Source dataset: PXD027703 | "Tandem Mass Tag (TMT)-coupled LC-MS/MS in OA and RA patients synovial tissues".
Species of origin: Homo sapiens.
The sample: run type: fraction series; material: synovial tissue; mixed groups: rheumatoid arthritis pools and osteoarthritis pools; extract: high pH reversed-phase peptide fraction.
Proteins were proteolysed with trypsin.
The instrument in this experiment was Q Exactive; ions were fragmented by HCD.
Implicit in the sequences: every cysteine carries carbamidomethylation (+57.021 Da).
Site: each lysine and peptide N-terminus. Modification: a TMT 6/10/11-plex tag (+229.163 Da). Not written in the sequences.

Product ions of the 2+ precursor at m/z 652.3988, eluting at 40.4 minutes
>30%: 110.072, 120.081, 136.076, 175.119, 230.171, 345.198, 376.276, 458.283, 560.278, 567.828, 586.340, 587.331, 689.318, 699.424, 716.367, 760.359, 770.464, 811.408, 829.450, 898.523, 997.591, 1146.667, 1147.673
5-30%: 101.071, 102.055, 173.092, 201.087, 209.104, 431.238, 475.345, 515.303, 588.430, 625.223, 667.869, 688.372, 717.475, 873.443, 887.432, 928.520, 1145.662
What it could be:
#1 DLEELVK (likely, 80%)
#2 DIEEIVK (unlikely, 10%)
#3 DLEEIVK (unlikely, 10%)
The sequence fits with Ile and with Leu.
Observed mass: 1302.783 Da
Peak annotations (first sequence): Imm-E at 102.055; intact tag at 230.171; b1 at 345.198; y1 at 376.276; b2 at 458.283; y2 at 475.345; y3 at 588.430; a4 at 688.372; b4 at 716.367; y4 at 717.475; b5 at 829.450; b6 at 928.520